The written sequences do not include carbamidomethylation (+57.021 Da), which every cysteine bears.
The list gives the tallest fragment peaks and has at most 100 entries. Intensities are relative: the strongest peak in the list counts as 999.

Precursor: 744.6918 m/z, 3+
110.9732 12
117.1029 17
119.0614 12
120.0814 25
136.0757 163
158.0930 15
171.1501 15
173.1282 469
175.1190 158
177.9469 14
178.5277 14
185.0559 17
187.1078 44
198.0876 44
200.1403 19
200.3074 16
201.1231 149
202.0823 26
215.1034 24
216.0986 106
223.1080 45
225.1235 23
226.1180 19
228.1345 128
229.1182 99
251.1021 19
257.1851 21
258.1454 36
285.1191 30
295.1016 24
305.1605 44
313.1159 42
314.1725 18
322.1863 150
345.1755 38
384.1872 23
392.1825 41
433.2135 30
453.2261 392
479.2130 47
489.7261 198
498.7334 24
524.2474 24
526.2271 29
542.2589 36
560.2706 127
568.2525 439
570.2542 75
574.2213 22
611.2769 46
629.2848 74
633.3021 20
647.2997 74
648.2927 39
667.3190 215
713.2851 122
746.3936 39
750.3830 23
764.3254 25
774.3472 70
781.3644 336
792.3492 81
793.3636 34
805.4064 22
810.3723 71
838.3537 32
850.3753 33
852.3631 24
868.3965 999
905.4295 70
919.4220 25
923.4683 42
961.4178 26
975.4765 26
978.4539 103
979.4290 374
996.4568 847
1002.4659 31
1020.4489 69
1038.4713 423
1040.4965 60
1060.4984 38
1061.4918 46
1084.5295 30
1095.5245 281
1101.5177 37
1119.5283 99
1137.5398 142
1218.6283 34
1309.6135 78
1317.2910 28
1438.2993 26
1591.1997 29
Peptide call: SLGSSQSYLDVVQSNVDMFR, very strong
Formula: C95H150N26O34S
Error: +0.3 ppm
Intensity explained: 84%
Protein match: Ubiquitin-conjugating enzyme E2 variant 3 (UEVLD, Q8IX04)
Residues: 255-274
Taxon: Homo sapiens
Neutral mass: 2231.054 Da
Order not fixed by the main ion series: S1-L2, S5-Q6
Annotated peaks: imm F at 120.0814, imm Y at 136.0757, y1-NH3+ at 158.0930, a2+ at 173.1282, y1+ at 175.1190, int. DV-CO at 187.1078, int. SQ-H2O at 198.0876, int. VQ-CO at 200.1403, b2+ at 201.1231, int. SN at 202.0823, int. DV at 215.1034, int. SQ at 216.0986, int. SY-CO at 223.1080, int. VQ at 228.1345, int. LD at 229.1182, int. SY at 251.1021, b3+ at 258.1454, y2-NH3+ at 305.1605, int. DVV at 314.1725, y2+ at 322.1863, b4+ at 345.1755, int. YLD at 392.1825, y3+ at 453.2261, int. SYLD at 479.2130, y8-H2O++ at 489.7261, y8++ at 498.7334, b6-H2O+ at 542.2589, b6+ at 560.2706, y4+ at 568.2525, b7-H2O+ at 629.2848, b7+ at 647.2997, y5+ at 667.3190, y6+ at 781.3644, b8-H2O+ at 792.3492, b8+ at 810.3723, y7-H2O+ at 850.3753, y7+ at 868.3965, b9-H2O+ at 905.4295, y8-H2O+ at 978.4539, y8-NH3+ at 979.4290, y8+ at 996.4568, b10-H2O+ at 1020.4489, b10+ at 1038.4713, y9+ at 1095.5245, b11-H2O+ at 1119.5283, b11+ at 1137.5398, y11+ at 1309.6135

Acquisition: The sample material stems from Homo sapiens. For these spectra the fragmentation method was HCD.